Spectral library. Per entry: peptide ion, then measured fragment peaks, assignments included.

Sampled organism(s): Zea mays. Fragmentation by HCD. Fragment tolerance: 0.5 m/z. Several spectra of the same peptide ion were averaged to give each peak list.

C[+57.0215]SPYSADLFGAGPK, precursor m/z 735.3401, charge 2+
1223.66 [33] y12 iso1
1222.68 [62] y12
1126.60 [17] y11 iso1
1125.64 [40] y11
1107.64 [5] y11-H2O
986.57 [5]
963.60 [37] y10 iso1
962.57 [100] y10
944.57 [7] y10-H2O
876.58 [10] y9 iso1
875.58 [38] y9
805.51 [11] y8 iso1
804.47 [34] y8
719.48 [5]
717.51 [23]
690.49 [7] y7 iso1
689.53 [30] y7
612.08 [37] y12++
603.03 [17] y12-H2O++
577.35 [8]
576.39 [26] y6
534.29 [9]
516.37 [6]
488.25 [6]
480.40 [5] a4
430.34 [5] y5 iso1
429.34 [28] y5
401.37 [5]
372.28 [10] y4
348.21 [12]
345.26 [7]
330.18 [8]
327.23 [7] b3-H2O
310.26 [5]
302.16 [5]
301.22 [20] y3
274.16 [5]
273.17 [10]
272.18 [28]
261.17 [19]
248.14 [20] b2
244.20 [12] y2
234.10 [5]
233.17 [58]
231.24 [5]
230.13 [8] b2-H2O
226.14 [5] y2-H2O
220.13 [40] a2
213.15 [6]
203.15 [8]
202.14 [7]
195.18 [5]
185.14 [12]
175.15 [16]
173.19 [5]
167.17 [6]
159.06 [9]
158.05 [6]
157.07 [30]
147.16 [8] y1
135.98 [24]
133.81 [8]
130.09 [5] y1-NH3
129.40 [27]
Reliability: 99%